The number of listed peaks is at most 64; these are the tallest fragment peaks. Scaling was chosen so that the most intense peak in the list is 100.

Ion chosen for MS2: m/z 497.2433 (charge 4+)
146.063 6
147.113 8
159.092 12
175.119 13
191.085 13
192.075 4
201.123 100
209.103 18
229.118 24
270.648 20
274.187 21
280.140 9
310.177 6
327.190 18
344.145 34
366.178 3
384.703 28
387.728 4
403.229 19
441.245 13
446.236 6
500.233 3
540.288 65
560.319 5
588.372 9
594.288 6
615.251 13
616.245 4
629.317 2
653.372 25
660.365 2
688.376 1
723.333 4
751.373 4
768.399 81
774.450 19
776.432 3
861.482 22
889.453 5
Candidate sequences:
1. AHAYGDPNTGLNSQLHYK: high, 90%
PTMs: none
Calculated mass: 1984.9391 Da
Mass error: +2.5 ppm
Matched intensity: 10%
Bonds covered: 8 of 17
Protein: Transcription factor 20 (Tcf20, Q9EPQ8)
Organism: Mus musculus
Labelled peaks:
ion	m/z
y1	147.113
b2	209.103
b3	280.140
y2	310.177
y4	560.319
b6	615.251
y11-NH3^2+	629.317
y5	688.376
y7	889.453

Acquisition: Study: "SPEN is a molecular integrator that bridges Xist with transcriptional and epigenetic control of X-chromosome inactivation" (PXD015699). Organism of origin: Mus musculus. Recorded for this sample: material: nuclear extract; extract: GFP-trap immunoprecipitate. Digest: trypsin. The instrument in this experiment was Q Exactive HF-X; ions were fragmented by HCD.